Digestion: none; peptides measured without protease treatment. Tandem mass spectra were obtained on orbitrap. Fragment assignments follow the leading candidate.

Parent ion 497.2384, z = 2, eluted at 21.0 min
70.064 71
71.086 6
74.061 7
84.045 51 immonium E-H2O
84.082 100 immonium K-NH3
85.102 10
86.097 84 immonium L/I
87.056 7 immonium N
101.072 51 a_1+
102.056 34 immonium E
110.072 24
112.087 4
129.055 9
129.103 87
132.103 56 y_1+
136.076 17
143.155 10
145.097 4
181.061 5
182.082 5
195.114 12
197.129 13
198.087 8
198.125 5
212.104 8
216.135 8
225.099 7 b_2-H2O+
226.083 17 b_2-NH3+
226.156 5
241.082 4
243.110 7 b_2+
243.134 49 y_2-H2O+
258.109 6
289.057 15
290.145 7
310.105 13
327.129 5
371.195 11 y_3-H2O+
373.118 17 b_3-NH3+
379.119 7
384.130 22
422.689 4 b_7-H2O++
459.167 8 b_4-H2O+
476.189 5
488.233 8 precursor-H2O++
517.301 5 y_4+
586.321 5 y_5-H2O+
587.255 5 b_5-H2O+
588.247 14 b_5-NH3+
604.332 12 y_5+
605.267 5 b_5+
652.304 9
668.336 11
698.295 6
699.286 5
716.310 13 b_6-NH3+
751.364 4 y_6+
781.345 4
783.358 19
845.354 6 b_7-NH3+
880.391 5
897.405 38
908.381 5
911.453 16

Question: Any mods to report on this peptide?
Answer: Yes. Modification(s): oxidation on M3.

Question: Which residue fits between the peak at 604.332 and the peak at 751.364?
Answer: The gap amounts to 147.032; the matching residue is methionine (M) with oxidation at residue mass 147.035.

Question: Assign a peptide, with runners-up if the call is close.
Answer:
  QNM[Oxidation]SKQEL [near certain, 99%]

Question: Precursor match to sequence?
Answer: Referenced to the computed m/z of 497.2371, the error is +2.6 ppm.

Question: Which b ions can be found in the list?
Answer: b2 and b5.

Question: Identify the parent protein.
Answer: Protein HEXIM1 (HEXIM1, O94992), residues 280 to 287.